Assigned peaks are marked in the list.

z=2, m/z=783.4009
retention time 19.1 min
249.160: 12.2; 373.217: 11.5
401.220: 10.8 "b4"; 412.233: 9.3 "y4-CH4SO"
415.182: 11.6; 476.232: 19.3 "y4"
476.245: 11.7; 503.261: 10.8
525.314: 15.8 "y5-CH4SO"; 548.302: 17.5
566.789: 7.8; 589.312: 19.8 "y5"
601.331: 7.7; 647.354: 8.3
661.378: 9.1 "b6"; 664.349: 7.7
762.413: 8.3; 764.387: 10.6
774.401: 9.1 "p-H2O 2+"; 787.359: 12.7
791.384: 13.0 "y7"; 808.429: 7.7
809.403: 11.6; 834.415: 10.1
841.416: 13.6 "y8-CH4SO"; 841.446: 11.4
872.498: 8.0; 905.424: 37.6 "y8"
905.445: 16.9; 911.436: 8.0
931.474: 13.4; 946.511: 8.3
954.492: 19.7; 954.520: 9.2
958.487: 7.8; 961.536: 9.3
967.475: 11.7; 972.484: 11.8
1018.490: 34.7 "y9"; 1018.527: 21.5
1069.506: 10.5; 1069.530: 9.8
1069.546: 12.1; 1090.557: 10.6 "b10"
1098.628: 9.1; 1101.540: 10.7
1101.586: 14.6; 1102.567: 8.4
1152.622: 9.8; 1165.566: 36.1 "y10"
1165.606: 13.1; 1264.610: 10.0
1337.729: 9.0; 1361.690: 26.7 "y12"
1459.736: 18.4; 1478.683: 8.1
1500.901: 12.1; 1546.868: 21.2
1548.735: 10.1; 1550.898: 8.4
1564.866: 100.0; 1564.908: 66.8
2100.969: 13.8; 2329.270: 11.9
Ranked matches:
1. FGPVFLNSDLPM[Oxidation]GR, almost certain, 99%
PTMs: oxidation on M12 | Chemical formula: C71H108N18O20S | Calculated mass: 1564.7708 Da | Mass error: +10.5 ppm | Matched intensity: 27% | Backbone bonds with an ion: 7 of 13 | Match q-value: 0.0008 | Measured neutral mass: 1564.787 Da | Order not shown by the fragments: F1-G2, P3-V4, S8-D9, P11-R14

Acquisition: Digestion: trypsin. MS used: Q Exactive HF.